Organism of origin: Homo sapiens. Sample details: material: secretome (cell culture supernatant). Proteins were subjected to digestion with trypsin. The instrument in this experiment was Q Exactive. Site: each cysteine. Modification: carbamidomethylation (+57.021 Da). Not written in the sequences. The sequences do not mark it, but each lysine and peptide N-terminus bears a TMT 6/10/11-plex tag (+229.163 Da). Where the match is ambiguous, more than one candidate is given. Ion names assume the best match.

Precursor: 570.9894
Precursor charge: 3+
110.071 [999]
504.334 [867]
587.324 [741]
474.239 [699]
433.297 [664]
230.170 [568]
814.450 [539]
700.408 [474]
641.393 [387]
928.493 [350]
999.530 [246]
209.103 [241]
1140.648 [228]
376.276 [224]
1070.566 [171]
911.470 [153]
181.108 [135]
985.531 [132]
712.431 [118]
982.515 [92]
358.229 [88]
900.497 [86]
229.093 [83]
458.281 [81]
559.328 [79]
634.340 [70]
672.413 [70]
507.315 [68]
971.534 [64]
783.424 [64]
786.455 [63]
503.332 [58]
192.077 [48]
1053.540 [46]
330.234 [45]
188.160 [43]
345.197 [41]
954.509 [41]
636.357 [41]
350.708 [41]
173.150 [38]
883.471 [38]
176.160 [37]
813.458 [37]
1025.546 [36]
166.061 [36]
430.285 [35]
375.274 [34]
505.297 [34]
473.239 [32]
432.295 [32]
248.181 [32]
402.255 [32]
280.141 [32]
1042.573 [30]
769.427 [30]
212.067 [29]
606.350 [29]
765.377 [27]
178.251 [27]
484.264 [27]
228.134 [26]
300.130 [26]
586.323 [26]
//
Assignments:
mz,ion
110.071,imm(H)
504.334,y3
587.324,b3
474.239,b2
433.297,y2
230.170,intact tag
814.450,b5
700.408,b4
641.393,y4
928.493,b6
999.530,b7
209.103,internal-AH
376.276,y1
1070.566,b8
911.470,b6-NH3
181.108,internal-AH-CO
712.431,y5
900.497,a6
229.093,internal-NN
559.328,a3
672.413,a4
971.534,a7
786.455,a5
1053.540,b8-NH3
280.141,internal-AAH
1042.573,a8
228.134,internal-LN
300.130,internal-NNA
Leading candidate: EDLLNNAAHAGK
Estimated confidence: 0.98
Modifications: only the fixed ones
Calculated mass: 1709.9466 Da
Precursor error: -0.2 ppm
Bond coverage: 10 of 11
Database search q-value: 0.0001
From protein: 4-aminobutyrate aminotransferase, mitochondrial (ABAT, P80404)
Order not fixed by the main ion series: E1-D2